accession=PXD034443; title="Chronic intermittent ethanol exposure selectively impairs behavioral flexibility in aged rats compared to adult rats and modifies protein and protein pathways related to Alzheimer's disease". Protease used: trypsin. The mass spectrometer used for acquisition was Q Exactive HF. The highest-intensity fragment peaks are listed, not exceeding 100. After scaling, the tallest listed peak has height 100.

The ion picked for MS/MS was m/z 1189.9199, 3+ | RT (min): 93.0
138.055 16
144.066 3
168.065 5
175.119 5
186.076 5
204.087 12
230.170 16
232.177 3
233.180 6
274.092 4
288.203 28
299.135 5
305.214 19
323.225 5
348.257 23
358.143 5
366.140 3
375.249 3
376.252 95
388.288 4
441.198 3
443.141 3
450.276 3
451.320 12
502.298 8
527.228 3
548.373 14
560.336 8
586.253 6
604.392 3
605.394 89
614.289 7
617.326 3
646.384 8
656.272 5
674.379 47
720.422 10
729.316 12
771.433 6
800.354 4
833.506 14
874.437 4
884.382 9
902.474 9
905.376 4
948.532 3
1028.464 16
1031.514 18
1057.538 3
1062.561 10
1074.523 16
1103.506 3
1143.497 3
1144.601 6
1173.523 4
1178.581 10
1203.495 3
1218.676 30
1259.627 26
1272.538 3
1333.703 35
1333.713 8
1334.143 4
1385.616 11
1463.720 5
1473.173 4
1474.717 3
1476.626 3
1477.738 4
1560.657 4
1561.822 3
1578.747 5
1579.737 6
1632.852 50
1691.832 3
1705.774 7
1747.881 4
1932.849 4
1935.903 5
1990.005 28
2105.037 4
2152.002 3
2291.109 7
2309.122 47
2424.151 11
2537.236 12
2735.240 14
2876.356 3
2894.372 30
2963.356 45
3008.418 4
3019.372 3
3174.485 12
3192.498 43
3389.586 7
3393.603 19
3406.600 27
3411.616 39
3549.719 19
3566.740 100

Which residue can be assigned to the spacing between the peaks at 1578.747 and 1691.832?
The difference is 113.085, which corresponds to leucine or isoleucine (L/I), residue mass 113.084.

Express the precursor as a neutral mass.
The neutral mass is 3566.738 Da, from (m/z − 1.00728) × 3.

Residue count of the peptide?
A total of 27 residues.

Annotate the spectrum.
299.135 -> internal PSN | 305.214 -> tag ion | 348.257 -> a1 | 358.143 -> internal PME | 376.252 -> b1 | 451.320 -> y1 | 527.228 -> internal PSNPM | 548.373 -> y2 | 560.336 -> b3 | 586.253 -> internal PMELD | 605.394 -> y3 | 646.384 -> a4 | 656.272 -> internal PSNPME | 674.379 -> b4 | 720.422 -> y4 | 771.433 -> b5 | 833.506 -> y5 | 874.437 -> y13^2 | 902.474 -> b6 | 948.532 -> y6 | 1031.514 -> b7 | 1144.601 -> b8 | 1218.676 -> y8 | 1259.627 -> b9 | 1333.703 -> y9 | 1463.720 -> b11 | 1473.173 -> b24-18^2 | 1561.822 -> y11 | 1578.747 -> b12 | 1579.737 -> b12+i | 1632.852 -> y12 | 1691.832 -> b13 | 1747.881 -> y13 | 1935.903 -> b15 | 1990.005 -> y15 | 2105.037 -> y16 | 2291.109 -> y18-18 | 2309.122 -> y18 | 2424.151 -> y19 | 2537.236 -> y20 | 2735.240 -> b22 | 2876.356 -> y23-18 | 2894.372 -> y23 | 2963.356 -> b24 | 3008.418 -> y24 | 3174.485 -> y26-18 | 3192.498 -> y26

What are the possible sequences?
{"[TMTpro]-APSNPMELDGFDLEDALDDRNDLDGPK[TMTpro]": "secure"}

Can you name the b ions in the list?
b1, b3, b4, b5, b6, b7, b8, b9, b11, b12, b13, b15, b22 and b24.